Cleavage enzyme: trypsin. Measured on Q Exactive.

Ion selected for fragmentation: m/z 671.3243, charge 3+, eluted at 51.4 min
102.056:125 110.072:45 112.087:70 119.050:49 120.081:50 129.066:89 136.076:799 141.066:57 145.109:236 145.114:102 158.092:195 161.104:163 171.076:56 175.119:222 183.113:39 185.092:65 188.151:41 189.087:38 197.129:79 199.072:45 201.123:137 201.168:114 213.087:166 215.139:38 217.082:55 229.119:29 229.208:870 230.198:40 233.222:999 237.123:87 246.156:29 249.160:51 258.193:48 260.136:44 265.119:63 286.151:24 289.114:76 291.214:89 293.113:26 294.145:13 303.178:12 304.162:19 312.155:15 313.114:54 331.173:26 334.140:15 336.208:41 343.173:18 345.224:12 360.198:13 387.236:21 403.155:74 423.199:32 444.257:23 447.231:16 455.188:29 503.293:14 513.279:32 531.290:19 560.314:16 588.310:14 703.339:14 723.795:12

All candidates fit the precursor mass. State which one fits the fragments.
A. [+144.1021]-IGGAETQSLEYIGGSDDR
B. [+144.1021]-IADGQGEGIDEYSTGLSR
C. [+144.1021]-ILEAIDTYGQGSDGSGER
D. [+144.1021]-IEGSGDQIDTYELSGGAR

D fits best. The counts of b and y ions that match are 2 for A, 3 for B, 3 for C and 12 for D.

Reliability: probable
Marked peaks: y(1) (175.119), y(2) (246.156), y(3) (303.178), y(4) (360.198), y(5) (447.231), y(6) (560.314), b(1) (258.193), b(2) (387.236), b(3) (444.257), b(4) (531.290), b(5) (588.310), b(6) (703.339), y(1)-NH3 (158.092), y(3)-NH3 (286.151), y(4)-NH3 (343.173), b(4)-H2O (513.279), a(1) (230.198), a(4) (503.293), immonium E (102.056), immonium R-NH3 (112.087), immonium Y (136.076), whole tag (145.109)